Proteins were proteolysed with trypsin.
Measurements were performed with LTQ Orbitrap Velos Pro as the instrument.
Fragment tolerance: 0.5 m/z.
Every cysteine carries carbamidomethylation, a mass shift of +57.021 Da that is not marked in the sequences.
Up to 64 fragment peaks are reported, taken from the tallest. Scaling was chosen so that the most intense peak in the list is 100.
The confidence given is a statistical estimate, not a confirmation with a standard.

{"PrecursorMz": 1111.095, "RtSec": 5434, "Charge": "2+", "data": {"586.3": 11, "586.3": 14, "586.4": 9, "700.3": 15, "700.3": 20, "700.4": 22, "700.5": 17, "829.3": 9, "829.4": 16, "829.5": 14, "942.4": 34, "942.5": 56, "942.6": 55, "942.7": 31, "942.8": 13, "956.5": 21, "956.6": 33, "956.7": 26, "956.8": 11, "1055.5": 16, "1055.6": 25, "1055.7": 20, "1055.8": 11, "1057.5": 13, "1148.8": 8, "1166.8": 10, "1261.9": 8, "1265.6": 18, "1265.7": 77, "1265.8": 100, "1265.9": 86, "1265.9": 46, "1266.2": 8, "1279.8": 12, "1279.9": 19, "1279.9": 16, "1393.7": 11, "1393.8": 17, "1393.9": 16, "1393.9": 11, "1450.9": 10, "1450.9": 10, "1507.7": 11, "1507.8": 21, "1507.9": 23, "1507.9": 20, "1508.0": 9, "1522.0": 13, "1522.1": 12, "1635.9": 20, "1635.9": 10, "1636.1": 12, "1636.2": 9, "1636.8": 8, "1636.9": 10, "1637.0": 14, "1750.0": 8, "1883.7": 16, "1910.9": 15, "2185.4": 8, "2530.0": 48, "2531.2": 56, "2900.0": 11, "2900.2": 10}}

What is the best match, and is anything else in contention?
SVVSVIEGGQPIILENPEGQR, 99%

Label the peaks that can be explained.
y5 at 586.3, y6 at 700.4, y7 at 829.4, y8 at 942.5, y9 at 1055.6, y11 at 1265.8, y12 at 1393.8, y13 at 1450.9, y14 at 1507.9, y15 at 1637.0, y16 at 1750.0, b10 at 956.6, b12 at 1166.8, b13 at 1279.9, b15 at 1522.0, b16 at 1635.9, b12-H2O at 1148.8, b13-H2O at 1261.9